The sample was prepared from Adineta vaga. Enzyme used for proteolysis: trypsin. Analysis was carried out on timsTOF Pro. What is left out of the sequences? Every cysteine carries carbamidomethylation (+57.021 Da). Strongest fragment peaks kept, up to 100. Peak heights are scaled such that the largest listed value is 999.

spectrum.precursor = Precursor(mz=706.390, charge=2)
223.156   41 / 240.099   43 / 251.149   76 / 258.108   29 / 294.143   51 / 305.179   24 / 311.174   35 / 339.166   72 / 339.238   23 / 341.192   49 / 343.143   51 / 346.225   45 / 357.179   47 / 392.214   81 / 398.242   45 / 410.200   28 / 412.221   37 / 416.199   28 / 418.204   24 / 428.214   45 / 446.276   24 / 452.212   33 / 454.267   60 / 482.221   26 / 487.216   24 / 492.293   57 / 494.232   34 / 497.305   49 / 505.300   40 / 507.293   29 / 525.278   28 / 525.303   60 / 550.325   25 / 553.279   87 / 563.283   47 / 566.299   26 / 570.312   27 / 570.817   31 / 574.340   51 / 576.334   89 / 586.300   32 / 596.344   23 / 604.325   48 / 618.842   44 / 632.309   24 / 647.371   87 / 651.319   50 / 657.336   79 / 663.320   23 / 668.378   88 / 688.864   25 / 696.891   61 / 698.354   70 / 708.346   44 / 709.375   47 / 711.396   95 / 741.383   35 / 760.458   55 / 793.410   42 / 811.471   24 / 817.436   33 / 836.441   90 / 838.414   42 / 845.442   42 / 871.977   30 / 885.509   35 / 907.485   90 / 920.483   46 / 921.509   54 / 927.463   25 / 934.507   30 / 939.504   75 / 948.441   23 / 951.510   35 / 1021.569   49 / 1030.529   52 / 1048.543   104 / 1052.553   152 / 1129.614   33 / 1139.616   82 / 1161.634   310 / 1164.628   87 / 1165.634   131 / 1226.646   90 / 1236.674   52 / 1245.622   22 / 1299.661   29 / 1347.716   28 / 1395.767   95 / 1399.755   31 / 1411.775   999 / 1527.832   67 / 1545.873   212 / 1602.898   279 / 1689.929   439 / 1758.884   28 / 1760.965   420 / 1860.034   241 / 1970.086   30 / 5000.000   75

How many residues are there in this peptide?
13 residues long.

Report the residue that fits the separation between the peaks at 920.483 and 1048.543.
It works out to 128.060, which fits glutamine (Q) (residue mass 128.059).

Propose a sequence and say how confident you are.
1. HILQCLAAISGTK (confidence 0.99)

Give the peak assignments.
305.179: y3, 392.214: y4, 505.300: y5, 576.334: y6, 647.371: y7, 760.458: y8, 920.483: y9, 1048.543: y10, 1161.634: y11, 251.149: b2, 492.293: b4, 836.441: b7, 907.485: b8, 1164.628: b11, 1030.529: y10-18, 346.225: b3-18, 223.156: a2, 1411.775: p

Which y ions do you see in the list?
y3, y4, y5, y6, y7, y8, y9, y10 and y11.